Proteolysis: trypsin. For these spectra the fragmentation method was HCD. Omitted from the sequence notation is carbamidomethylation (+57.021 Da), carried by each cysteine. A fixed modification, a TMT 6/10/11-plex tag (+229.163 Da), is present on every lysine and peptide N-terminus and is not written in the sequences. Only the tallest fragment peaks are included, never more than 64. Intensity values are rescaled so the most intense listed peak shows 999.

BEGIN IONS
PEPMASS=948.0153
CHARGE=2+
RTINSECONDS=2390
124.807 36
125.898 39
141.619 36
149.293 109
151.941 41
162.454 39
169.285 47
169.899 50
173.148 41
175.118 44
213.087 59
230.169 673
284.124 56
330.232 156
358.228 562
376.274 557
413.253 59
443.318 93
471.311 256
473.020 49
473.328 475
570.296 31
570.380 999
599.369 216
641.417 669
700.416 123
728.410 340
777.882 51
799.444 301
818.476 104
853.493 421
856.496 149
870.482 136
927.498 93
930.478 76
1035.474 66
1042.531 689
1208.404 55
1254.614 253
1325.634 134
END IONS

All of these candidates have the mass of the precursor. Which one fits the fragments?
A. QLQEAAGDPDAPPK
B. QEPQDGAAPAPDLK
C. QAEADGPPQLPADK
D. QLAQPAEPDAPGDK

Answer: A
Matching b and y ions: 15 for A, 2 for B, 2 for C and 3 for D.

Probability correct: 0.99
Matched peaks:
y1 376.274
y2 473.328
y3 570.380
y4 641.417
y6 853.493
b1 358.228
b2 471.311
b3 599.369
b4 728.410
b5 799.444
b6 870.482
b7 927.498
b8 1042.531
b10 1254.614
b11 1325.634
a1 330.232
a2 443.318
a4 700.416
int(DP) 213.087
int(PDA) 284.124
cleaved tag 230.169